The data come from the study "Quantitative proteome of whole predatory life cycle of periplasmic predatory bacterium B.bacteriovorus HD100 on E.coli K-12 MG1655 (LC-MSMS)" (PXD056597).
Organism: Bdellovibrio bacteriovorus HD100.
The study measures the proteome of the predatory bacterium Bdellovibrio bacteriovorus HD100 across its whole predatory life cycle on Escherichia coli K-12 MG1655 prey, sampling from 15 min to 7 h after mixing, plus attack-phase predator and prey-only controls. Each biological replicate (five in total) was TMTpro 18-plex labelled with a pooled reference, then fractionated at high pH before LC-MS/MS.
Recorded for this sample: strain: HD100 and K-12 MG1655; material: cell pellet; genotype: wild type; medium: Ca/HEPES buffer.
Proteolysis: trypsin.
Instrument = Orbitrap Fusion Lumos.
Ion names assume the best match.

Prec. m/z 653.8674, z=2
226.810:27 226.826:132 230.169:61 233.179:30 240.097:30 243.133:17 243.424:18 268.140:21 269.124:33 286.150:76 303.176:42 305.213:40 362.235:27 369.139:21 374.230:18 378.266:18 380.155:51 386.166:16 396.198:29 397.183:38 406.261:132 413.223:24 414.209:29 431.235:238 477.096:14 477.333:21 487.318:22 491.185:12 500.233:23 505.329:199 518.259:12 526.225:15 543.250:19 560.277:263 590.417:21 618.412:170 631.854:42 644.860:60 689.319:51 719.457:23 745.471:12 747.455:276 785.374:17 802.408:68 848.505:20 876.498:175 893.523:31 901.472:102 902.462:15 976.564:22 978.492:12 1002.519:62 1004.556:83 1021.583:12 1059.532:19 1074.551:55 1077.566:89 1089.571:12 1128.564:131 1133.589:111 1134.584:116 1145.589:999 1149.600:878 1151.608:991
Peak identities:
303.176,y2
431.235,y3
560.277,y4
689.319,y5
802.408,y6
901.472,y7
406.261,b1
505.329,b2
618.412,b3
747.455,b4
876.498,b5
1004.556,b6
286.150,y2-NH3
413.223,y3-H2O
414.209,y3-NH3
543.250,y4-NH3
785.374,y6-NH3
487.318,b2-H2O
378.266,a1
477.333,a2
590.417,a3
719.457,a4
848.505,a5
976.564,a6
644.860,parent-H2O(2+)
386.166,internal EQQ
500.233,internal LEEQ
305.213,whole tag
Peptide call: (+304.21)-TVLEEQQR
How sure: 99%
Molecular formula: C49[13C]7H96N14[15N]2O19
Theoretical neutral mass: 1305.7213 Da
Precursor mass error: -0.8 ppm
Cleavages seen: 6 of 7
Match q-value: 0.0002
Species: Bdellovibrio bacteriovorus